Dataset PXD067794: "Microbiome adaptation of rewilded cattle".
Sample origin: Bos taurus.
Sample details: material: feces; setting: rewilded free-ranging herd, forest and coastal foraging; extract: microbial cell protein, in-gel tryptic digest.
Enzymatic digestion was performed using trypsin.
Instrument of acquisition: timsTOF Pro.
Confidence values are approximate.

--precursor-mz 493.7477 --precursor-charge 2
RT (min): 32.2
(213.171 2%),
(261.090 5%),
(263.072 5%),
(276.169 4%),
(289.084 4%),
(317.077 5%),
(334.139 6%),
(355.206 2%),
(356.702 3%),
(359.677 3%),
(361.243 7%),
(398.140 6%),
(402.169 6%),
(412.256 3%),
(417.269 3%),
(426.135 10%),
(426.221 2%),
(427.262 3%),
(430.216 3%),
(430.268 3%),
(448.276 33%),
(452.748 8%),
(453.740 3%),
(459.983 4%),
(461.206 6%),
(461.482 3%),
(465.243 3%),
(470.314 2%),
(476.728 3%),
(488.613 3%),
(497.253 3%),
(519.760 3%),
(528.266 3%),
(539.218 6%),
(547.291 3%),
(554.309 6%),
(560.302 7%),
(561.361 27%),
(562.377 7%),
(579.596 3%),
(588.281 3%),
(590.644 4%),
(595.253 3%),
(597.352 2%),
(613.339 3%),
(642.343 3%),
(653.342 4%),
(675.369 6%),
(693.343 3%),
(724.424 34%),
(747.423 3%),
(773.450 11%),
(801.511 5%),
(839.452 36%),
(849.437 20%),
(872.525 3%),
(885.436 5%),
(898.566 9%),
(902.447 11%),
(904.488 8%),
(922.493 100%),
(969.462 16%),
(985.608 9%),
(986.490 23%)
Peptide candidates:
1. M[+15.9949]DYLSTLK [0.99]
PTMs: oxidation on M1; Precursor mass error: +1.8 ppm; Matched intensity: 35%; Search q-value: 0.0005; Observed mass: 985.481 Da; Order not shown by the fragments: T6-K8
Peak identities:
ion	m/z
y7+	839.452
y6+	724.424
y4+	448.276
y5+	561.361
p+	986.490
b3+	426.135
y3+	361.243
a3+	398.140
b4+	539.218
b2+	263.072
y4-H2O+	430.268